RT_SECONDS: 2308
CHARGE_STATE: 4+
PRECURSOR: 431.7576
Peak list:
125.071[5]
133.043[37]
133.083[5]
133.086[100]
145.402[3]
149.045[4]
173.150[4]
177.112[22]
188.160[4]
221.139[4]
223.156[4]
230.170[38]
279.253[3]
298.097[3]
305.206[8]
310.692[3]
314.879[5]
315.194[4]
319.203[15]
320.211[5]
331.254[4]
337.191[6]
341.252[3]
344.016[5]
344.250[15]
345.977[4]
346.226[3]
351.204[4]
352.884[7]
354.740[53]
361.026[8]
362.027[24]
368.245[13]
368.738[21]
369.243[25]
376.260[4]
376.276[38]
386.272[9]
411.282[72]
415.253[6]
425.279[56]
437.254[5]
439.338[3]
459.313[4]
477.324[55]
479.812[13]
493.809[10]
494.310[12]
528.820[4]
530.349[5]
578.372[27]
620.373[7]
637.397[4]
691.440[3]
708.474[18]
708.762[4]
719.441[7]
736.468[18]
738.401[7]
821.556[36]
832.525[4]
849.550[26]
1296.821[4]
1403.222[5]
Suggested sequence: (+229.16)-RPPGVLHC(+57.02)TTK(+229.16)
Assignment confidence: 0.99
Not ruled out: n/a
Calculated mass: 1722.9969 Da
Intensity explained: 49%
Backbone bonds with an ion: 8 of 10
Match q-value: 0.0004
Measured neutral mass: 1723.001 Da
Stretches of unproven order: P2-G4
Ion assignments:
m/z 425.279: b6++
m/z 477.324: y2+
m/z 376.276: y1+
m/z 230.170: tag ion
m/z 133.043: immonium C(cam)
m/z 821.556: a6+
m/z 578.372: y3+
m/z 849.550: b6+
m/z 368.738: b5++
m/z 736.468: b5+
m/z 708.474: a5+
m/z 319.203: b4++
m/z 494.310: b7++ isotope
m/z 493.809: b7++
m/z 386.272: b1+
m/z 719.441: b5-NH3+
m/z 620.373: b4-NH3+
m/z 738.401: y4+
m/z 459.313: y2-H2O+
m/z 637.397: b4+
m/z 832.525: b6-NH3+
m/z 351.204: int. PPGV
m/z 310.692: b4-NH3++

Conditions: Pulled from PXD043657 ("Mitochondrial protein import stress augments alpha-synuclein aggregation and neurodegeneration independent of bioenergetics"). The sample comes from Mus musculus. Conditions of this sample: material: spinal cord, Triton X-100 insoluble fraction; extract: 0.5% Triton X-100 insoluble fraction. The peptides come from proteins digested with trypsin. Analysis was carried out on Orbitrap Fusion Lumos.